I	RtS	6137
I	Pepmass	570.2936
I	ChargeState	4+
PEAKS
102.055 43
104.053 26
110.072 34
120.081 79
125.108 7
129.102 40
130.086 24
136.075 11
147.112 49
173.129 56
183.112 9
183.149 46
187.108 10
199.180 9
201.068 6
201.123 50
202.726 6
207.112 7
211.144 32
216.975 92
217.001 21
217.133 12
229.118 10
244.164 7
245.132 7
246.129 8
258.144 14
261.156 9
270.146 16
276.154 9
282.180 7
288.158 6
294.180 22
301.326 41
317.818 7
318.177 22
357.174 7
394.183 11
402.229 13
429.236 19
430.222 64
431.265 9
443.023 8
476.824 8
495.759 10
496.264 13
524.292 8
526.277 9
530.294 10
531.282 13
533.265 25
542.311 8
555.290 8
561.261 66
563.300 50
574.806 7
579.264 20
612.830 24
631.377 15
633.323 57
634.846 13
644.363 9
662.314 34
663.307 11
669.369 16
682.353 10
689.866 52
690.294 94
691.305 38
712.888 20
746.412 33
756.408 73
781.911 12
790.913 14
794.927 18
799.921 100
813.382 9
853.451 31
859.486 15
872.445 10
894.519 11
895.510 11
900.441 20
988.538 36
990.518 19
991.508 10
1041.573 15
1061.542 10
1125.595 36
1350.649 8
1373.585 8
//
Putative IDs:
  RAAMMEPLIGFAHGQINFFK: secure
PTMs: none
Matched intensity: 43%
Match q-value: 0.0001
Precursor neutral mass: 2277.145 Da
Stretches of unproven order: R1-M4, G10-F11, G14-I16, N17-F18
Annotation: 690.29 (b6) | 120.08 (immonium F) | 561.26 (b5) | 430.22 (b4) | 633.32 (y11++) | 689.87 (y12++) | 147.11 (y1) | 102.06 (immonium E) | 129.10 (y1-H2O) | 110.07 (immonium H) | 746.41 (y13++) | 853.45 (y7) | 104.05 (immonium M) | 533.27 (a5) | 130.09 (y1-NH3) | 318.18 (int. IGF) | 294.18 (y2) | 900.44 (b8) | 990.52 (y8) | 794.93 (y14++) | 402.23 (a4) | 531.28 (y9++) | 394.18 (b7++) | 1061.54 (y9) | 495.76 (y8++) | 530.29 (y14+++) | 872.45 (a8) | 431.27 (int. LIGF) | 555.29 (y4)

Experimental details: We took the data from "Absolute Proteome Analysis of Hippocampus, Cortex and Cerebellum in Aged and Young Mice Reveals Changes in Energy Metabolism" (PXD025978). Derived from Mus musculus. Recorded for this sample: strain: C57BL/10J; extract: SDS lysate, MED FASP LysC and trypsin digest. Proteolysis was carried out with trypsin. Instrument: Q Exactive HF; fragmentation: HCD.